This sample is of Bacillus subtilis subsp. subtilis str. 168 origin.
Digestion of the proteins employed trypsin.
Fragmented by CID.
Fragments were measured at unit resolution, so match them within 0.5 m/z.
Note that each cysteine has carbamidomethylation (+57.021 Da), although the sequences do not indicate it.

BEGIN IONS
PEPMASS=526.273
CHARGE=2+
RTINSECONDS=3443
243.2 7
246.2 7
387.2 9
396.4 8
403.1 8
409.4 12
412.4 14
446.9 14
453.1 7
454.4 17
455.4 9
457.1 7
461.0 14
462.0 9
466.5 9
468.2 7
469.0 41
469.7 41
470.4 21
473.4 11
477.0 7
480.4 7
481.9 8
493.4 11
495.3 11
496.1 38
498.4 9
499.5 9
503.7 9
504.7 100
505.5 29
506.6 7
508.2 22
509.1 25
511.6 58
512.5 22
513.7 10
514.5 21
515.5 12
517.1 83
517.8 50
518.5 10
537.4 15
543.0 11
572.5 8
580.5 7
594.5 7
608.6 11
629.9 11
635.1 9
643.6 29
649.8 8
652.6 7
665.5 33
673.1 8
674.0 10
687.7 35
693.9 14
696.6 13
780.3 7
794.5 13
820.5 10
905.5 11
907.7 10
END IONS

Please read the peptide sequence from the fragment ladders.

For precursor m/z 526.273 and charge 2+: neutral mass 1050.531 Da.

We read the y series from the C-terminus, starting from water plus a proton (19.018):
y2 246.2: +227.2 = a gap (could be A + R, or K/Q + V, or L/I + N, in either order)
y3 409.4: +163.2 = Y
y4 480.4: +71.0 = A
y5 537.4: +57.0 = G
y6 665.5: +128.1 = K/Q
y7 794.5: +129.0 = E
y8 907.7: +113.2 = L/I
Whole peptide (MH+) minus the last y ion: 143.8 = a gap (could be G + S, in either order)

b fragments, read from the N-terminus, starting with one proton (1.007):
b(n) 387.2: +386.2 = an unresolved gap
b(n) 572.5: +185.3 = a gap (could be A + N, or G + K/Q, in either order)
b(n) 643.6: +71.1 = A
b(n) 905.5: +261.9 = a gap (could be D + F, or D + M(+15.99), or M + M, or V + Y, in either order)
From the final b ion to the full peptide (MH+, water subtracted): 128.0 = K/Q

Between the cleavages of b 905.5 and y 246.2, by the precursor mass: 99.2 = V

These singly charged ions give only part of the sequence: [143.8 Da]LE(K/Q)GAYV(K/Q). L = Leu or Ile.

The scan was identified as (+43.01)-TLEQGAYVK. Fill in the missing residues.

The gap of 143.8 is (+43.01)-T, calculated 144.053.
Total: 1050.535 Da calculated, 1050.531 Da from the precursor.

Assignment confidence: strong, 90%
Matched peaks: 246.2 -> y2, 409.4 -> y3, 480.4 -> y4, 537.4 -> y5, 665.5 -> y6, 794.5 -> y7, 907.7 -> y8, 454.4 -> y8^2, 387.2 -> b3, 572.5 -> b5, 643.6 -> b6, 905.5 -> b8, 498.4 -> b4-NH3, 517.1 -> prec-H2O^2